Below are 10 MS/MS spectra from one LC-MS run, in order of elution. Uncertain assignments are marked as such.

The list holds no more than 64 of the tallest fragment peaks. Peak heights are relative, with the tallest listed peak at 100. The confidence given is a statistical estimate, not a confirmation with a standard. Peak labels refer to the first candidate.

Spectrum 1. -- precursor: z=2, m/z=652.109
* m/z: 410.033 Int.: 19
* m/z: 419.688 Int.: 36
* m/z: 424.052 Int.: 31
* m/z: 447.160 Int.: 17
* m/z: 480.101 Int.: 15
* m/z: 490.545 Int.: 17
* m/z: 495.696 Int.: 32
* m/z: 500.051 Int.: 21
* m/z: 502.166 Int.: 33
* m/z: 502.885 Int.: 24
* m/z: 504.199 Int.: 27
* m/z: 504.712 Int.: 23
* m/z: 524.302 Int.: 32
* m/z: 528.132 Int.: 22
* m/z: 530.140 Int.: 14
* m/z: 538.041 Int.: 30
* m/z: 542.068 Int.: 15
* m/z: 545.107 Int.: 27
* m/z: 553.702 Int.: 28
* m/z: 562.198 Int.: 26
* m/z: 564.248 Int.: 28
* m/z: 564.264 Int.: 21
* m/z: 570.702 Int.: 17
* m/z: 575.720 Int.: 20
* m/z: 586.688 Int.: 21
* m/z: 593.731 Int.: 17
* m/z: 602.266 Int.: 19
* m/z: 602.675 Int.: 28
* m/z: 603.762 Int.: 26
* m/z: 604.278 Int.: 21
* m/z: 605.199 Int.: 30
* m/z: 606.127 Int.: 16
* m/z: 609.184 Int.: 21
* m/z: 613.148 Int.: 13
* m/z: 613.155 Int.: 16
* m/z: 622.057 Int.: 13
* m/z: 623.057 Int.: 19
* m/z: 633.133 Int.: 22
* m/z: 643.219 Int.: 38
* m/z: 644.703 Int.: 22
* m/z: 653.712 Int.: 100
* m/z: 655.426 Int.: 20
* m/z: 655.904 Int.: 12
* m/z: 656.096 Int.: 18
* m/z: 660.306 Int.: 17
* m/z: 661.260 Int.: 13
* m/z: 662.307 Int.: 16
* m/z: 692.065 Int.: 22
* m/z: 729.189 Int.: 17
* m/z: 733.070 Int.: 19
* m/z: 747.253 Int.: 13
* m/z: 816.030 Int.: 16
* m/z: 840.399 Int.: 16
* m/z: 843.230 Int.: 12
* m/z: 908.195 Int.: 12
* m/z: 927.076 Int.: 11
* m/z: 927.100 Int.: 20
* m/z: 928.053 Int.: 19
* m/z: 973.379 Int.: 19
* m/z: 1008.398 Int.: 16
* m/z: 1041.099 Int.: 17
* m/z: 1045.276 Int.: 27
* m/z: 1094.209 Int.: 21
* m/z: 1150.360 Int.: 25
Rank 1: no confident match

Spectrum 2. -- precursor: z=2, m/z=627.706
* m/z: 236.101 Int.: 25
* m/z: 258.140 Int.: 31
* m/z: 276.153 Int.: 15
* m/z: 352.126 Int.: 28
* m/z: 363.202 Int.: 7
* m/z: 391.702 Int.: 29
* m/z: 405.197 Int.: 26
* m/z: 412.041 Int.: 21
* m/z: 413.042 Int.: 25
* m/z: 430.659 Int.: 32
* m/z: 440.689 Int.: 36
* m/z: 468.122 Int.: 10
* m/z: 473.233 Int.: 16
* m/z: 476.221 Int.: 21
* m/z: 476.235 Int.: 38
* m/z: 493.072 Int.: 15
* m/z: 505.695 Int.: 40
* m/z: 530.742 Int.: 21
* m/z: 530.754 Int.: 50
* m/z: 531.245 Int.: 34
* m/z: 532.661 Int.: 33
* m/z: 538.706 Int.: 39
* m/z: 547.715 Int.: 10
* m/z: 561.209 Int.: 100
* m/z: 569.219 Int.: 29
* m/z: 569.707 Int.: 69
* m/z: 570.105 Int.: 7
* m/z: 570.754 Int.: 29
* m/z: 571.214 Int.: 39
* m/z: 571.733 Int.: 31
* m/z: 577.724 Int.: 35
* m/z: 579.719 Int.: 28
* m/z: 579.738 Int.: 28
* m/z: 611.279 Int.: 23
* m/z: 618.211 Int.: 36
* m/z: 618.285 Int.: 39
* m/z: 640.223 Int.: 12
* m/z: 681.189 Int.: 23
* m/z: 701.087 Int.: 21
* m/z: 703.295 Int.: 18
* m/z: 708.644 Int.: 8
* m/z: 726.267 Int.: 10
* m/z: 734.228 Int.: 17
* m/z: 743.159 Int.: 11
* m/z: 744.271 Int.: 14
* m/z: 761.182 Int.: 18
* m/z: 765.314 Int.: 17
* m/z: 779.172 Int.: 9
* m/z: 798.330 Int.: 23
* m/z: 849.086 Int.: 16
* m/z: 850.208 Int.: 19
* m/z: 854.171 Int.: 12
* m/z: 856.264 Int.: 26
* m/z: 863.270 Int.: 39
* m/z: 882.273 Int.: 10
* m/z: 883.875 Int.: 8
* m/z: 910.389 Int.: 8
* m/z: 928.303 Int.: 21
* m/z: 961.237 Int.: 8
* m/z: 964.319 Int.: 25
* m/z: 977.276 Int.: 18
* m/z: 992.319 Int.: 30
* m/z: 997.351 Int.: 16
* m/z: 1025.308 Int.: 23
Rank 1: unassigned

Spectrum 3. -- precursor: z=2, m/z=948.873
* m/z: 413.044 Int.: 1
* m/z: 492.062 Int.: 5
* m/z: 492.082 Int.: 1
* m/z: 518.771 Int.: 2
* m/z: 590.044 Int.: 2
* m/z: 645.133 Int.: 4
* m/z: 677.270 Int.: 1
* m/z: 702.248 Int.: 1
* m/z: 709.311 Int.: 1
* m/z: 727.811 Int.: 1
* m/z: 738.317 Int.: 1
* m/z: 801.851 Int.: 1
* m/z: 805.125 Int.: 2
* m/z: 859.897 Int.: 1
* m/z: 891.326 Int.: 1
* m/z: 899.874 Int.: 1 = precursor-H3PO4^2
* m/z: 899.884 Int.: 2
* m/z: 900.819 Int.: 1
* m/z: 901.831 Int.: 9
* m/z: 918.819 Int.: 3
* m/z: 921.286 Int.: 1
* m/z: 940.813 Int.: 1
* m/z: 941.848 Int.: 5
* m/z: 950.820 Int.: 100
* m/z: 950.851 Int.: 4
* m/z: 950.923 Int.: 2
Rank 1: VHTEEKS[+79.9663]HEC[+57.0215]SEC[+57.0215]GK (confidence 25%); alternatively VHTEEKSHEC[+57.0215]S[+79.9663]EC[+57.0215]GK (confidence 20%)

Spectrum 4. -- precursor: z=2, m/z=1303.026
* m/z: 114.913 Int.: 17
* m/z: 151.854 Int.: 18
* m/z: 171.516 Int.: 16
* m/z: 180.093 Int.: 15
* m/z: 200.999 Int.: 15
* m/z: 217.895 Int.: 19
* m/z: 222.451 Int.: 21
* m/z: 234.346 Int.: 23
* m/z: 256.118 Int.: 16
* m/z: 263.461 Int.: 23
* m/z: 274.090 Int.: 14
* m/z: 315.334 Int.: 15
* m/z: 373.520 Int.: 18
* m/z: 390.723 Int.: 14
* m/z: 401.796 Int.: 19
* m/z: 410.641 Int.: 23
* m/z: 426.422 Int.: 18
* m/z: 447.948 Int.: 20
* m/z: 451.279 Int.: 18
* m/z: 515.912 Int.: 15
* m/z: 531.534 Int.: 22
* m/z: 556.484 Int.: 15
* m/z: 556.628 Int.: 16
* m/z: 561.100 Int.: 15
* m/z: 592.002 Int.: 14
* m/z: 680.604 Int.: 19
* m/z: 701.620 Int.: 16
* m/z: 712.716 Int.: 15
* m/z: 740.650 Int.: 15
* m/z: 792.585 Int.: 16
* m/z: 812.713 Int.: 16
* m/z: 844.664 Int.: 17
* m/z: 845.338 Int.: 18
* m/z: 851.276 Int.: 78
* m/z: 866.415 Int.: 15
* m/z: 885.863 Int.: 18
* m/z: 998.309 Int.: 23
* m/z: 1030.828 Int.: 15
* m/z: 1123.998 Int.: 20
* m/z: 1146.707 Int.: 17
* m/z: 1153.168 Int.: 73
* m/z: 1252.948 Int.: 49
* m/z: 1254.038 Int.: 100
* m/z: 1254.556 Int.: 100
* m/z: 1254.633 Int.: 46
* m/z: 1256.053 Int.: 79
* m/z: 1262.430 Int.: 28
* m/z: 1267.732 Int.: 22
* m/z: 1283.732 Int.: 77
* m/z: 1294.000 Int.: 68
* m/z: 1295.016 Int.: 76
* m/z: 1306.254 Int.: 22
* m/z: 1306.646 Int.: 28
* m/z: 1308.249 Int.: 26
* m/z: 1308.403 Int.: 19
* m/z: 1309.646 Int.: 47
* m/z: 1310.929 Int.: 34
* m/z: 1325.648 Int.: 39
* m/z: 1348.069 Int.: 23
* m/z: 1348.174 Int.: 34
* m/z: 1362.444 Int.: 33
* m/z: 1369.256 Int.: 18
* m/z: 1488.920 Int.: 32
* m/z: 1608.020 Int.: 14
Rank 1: unassigned

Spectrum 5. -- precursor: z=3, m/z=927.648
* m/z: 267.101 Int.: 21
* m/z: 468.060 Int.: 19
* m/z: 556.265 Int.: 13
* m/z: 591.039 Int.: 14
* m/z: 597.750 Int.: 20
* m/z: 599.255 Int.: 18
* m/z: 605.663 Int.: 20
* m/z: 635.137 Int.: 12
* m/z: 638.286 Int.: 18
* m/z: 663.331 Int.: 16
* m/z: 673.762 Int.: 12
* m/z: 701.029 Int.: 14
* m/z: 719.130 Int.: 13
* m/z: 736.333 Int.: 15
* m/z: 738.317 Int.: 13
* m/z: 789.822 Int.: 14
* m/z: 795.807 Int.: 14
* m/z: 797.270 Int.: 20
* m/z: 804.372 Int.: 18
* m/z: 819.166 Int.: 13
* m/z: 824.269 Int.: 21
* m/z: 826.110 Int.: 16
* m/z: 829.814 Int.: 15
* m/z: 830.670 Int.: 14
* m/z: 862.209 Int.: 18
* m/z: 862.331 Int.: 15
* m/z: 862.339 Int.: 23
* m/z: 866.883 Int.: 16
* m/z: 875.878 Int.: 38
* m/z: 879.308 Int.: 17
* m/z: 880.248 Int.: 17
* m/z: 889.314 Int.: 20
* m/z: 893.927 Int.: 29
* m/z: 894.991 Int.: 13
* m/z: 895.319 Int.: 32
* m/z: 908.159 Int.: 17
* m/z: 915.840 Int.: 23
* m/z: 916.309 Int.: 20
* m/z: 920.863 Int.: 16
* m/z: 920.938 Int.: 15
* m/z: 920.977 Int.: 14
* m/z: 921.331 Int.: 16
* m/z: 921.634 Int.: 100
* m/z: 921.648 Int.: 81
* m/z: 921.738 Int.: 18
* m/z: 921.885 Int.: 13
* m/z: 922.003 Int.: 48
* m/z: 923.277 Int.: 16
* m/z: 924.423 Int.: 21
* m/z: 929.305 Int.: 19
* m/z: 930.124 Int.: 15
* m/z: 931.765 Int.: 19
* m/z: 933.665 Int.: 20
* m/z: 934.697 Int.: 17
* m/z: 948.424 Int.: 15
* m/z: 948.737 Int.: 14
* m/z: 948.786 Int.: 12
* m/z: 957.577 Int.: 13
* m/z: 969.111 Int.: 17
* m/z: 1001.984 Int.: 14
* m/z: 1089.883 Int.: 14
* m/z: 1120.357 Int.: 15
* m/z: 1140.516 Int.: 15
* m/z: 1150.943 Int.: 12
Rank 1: unidentified

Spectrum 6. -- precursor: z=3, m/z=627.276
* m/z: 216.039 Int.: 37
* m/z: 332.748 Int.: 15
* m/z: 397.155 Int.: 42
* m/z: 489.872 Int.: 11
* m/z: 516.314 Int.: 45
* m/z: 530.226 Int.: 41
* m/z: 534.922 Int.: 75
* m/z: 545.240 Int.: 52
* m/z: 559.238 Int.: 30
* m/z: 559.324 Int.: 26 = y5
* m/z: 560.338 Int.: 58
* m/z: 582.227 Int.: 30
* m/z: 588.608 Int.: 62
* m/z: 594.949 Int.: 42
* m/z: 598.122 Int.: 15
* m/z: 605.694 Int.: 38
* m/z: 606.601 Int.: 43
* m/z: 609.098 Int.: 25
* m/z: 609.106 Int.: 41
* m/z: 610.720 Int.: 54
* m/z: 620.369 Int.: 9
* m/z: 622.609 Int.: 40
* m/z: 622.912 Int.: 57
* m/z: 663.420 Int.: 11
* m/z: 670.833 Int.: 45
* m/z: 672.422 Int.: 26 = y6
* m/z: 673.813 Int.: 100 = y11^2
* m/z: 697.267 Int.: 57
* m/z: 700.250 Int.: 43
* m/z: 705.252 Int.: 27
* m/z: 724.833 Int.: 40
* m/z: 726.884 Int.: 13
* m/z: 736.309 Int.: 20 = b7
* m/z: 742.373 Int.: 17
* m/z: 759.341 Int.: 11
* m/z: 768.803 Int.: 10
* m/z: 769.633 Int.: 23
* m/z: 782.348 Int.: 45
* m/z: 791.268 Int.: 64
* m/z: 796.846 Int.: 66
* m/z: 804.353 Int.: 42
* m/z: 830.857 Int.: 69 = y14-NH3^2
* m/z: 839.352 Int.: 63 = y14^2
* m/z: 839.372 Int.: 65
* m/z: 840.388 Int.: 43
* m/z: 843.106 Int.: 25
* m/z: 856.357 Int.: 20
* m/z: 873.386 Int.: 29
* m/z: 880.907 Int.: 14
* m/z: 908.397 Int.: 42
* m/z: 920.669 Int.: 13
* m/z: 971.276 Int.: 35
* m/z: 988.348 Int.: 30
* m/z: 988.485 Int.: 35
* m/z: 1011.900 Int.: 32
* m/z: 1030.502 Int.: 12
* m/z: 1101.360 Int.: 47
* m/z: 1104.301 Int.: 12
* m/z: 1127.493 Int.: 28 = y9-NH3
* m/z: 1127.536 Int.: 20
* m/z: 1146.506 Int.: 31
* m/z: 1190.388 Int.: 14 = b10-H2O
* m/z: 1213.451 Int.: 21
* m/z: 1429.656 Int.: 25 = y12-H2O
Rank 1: TTDDTTTDNY[+79.9663]IAQGKR (confidence 65%)

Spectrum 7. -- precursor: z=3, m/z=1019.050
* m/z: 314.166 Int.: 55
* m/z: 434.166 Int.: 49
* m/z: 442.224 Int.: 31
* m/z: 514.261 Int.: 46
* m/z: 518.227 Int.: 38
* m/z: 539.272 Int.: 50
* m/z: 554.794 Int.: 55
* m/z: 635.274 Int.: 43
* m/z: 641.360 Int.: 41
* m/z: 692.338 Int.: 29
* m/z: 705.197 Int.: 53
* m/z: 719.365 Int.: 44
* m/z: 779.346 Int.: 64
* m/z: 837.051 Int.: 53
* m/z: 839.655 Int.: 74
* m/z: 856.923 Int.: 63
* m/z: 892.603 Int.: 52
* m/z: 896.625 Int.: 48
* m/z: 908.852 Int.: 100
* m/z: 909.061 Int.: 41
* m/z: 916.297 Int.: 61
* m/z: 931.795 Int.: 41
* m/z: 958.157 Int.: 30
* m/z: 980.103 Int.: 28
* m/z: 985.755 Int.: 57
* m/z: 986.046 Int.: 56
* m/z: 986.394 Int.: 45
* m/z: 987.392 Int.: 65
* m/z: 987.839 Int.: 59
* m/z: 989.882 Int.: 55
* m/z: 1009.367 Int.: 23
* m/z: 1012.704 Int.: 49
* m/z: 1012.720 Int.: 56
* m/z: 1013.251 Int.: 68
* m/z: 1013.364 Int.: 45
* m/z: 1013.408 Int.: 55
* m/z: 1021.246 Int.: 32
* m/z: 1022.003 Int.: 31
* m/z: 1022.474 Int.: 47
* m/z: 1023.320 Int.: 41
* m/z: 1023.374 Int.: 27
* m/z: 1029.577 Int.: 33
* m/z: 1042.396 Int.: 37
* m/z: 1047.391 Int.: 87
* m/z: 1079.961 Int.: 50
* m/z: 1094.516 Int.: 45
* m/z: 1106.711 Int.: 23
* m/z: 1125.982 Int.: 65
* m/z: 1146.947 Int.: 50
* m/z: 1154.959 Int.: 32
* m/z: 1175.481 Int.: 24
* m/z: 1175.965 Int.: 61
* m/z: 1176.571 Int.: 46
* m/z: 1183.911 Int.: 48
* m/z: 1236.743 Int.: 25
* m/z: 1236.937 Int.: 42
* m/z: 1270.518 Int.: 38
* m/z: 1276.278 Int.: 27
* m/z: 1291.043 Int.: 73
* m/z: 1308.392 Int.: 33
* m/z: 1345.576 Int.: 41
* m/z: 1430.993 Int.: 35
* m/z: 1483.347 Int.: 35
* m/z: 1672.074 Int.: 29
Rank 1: unassigned

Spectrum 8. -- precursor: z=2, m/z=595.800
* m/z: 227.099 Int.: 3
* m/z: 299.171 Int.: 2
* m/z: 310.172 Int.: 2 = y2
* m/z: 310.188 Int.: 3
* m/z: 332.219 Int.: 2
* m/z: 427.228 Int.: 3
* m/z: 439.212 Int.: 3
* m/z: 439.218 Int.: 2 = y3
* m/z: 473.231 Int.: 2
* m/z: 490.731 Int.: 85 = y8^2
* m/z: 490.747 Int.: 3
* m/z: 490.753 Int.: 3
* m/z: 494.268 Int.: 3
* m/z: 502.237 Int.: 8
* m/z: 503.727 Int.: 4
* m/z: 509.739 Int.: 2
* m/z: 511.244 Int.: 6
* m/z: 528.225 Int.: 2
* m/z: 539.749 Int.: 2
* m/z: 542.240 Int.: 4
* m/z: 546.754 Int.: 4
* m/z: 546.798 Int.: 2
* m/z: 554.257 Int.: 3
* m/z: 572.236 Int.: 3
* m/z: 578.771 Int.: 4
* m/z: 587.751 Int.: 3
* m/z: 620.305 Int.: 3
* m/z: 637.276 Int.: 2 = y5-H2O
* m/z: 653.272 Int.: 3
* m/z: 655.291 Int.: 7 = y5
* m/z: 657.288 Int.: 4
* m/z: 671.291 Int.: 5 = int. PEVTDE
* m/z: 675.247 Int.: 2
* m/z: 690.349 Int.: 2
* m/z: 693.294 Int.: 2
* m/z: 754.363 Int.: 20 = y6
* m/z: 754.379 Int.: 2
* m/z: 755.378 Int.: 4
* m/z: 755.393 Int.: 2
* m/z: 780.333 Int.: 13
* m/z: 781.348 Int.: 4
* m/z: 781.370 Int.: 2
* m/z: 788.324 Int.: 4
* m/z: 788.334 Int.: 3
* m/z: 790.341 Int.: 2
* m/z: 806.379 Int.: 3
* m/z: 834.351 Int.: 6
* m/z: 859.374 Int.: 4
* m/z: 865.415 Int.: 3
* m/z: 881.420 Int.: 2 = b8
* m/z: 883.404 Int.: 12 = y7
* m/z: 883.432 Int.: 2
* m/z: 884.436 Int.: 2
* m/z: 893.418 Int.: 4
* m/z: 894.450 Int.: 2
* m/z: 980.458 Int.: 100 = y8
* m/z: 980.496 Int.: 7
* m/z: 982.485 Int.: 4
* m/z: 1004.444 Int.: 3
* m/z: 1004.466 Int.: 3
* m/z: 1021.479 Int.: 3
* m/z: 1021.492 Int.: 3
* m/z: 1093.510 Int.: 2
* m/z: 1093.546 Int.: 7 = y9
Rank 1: PLPEVTDEYK (confidence 90%)
PTMs: none

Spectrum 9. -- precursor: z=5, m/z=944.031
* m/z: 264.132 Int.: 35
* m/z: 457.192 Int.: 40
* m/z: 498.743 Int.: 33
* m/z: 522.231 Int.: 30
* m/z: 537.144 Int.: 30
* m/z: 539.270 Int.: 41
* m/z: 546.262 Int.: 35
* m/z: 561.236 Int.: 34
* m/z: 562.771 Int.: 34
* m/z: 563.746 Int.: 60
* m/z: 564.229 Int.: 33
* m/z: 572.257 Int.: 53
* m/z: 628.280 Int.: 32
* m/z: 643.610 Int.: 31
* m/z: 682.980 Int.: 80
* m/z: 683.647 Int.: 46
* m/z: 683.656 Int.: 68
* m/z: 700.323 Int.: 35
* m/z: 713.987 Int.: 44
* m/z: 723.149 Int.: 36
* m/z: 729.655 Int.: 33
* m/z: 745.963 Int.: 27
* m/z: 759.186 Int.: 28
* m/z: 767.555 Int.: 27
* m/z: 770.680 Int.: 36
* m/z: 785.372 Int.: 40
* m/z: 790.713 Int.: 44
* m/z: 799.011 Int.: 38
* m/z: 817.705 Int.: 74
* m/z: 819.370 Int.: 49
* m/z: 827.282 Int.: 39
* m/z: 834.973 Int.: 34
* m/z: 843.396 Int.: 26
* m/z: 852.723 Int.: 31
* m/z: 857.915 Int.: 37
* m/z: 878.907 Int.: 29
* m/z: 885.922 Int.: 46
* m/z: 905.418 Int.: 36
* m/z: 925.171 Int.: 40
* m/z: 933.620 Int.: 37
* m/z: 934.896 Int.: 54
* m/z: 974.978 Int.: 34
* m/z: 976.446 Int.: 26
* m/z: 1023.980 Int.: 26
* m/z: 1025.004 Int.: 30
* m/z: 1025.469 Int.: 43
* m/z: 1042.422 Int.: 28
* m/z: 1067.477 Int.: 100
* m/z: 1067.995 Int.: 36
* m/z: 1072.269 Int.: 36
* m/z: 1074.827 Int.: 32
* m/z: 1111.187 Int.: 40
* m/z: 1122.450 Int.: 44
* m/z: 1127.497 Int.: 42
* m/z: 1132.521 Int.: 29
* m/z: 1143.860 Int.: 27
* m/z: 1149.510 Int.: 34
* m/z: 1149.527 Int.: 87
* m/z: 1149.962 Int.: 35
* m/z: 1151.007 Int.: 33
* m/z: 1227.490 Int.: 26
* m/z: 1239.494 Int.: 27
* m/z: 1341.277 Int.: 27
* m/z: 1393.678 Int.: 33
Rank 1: no confident match

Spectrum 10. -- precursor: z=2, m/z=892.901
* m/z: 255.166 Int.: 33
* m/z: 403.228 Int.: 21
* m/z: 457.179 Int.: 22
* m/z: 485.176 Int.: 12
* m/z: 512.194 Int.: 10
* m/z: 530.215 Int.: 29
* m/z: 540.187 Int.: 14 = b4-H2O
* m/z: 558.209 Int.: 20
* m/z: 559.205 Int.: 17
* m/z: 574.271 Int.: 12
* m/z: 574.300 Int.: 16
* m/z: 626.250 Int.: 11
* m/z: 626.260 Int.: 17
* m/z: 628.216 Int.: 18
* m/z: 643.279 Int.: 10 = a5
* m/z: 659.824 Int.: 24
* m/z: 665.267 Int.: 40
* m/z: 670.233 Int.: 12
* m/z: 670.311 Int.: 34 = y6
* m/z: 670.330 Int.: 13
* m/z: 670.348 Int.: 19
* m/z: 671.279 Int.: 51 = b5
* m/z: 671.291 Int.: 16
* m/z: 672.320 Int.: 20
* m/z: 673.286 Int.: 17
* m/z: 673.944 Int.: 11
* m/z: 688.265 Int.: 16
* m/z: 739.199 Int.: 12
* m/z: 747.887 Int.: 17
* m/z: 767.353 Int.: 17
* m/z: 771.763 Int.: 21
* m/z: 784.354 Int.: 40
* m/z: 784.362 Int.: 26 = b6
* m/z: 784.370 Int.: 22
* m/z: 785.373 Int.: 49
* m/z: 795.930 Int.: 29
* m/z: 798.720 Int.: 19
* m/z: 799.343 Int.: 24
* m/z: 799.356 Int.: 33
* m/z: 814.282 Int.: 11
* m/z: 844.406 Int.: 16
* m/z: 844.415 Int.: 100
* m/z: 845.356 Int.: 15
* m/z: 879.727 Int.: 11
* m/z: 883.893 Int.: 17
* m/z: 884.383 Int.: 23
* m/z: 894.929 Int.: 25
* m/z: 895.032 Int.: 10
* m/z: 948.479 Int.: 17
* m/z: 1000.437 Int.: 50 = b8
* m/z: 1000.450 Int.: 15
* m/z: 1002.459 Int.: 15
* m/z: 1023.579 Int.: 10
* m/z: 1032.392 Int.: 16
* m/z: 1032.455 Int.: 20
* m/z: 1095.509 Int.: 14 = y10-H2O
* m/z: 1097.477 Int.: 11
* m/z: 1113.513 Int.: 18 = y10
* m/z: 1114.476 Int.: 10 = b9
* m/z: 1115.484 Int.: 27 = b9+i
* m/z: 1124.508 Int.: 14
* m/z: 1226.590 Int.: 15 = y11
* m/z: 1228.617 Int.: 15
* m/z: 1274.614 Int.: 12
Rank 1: S[+79.9663]VYQLLSENPPDGER as its M+1 isotope (confidence 75%)

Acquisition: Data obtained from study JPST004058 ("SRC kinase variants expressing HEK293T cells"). The sample was taken from Homo sapiens. The sample: strain: HEK293T; material: cell lysate; extract: TiO2 phosphopeptide enrichment. Enzyme: trypsin.